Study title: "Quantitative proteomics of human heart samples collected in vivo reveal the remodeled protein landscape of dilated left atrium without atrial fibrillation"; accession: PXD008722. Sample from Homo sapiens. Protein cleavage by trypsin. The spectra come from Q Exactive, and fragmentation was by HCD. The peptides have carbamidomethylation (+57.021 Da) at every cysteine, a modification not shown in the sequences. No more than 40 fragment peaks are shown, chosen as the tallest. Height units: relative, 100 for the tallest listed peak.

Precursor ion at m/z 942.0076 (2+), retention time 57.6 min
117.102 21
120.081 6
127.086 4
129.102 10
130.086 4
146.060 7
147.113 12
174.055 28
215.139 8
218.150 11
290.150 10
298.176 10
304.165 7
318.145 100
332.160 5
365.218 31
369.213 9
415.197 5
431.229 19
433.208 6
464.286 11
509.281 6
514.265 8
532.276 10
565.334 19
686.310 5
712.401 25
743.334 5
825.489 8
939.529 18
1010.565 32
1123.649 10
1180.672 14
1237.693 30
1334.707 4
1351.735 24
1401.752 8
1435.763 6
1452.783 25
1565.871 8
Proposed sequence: VW[+31.9898]ITNGGLANIFTVFAK
Estimated confidence: 0.90
Lower-ranked matches: none
Elemental formula: C89H135N21O24; Mass error: +0.9 ppm; Protein match: Complex I assembly factor ACAD9, mitochondrial (ACAD9, Q9H845); Protein's organism: Homo sapiens; Neutral mass: 1882.001 Da; Order taken from the database: V1-W2
Peaks accounted for:
ion	m/z
imm F	120.08
y1-H2O	129.10
y1-NH3	130.09
y1	147.11
internal IT	215.14
y2	218.15
a2	290.15
internal W[+31.9898]I-CO	304.17
b2	318.15
internal W[+31.9898]I	332.16
y3	365.22
internal W[+31.9898]IT-H2O	415.20
b3	431.23
internal W[+31.9898]IT	433.21
y4	464.29
b4-H2O	514.27
b4	532.28
y5	565.33
b6-NH3	686.31
y6	712.40
b7-NH3	743.33
y7	825.49
y8	939.53
y9	1010.57
y10	1123.65
y11	1180.67
y12	1237.69
y13-NH3	1334.71
y13	1351.74
y14-NH3	1435.76
y14	1452.78
y15	1565.87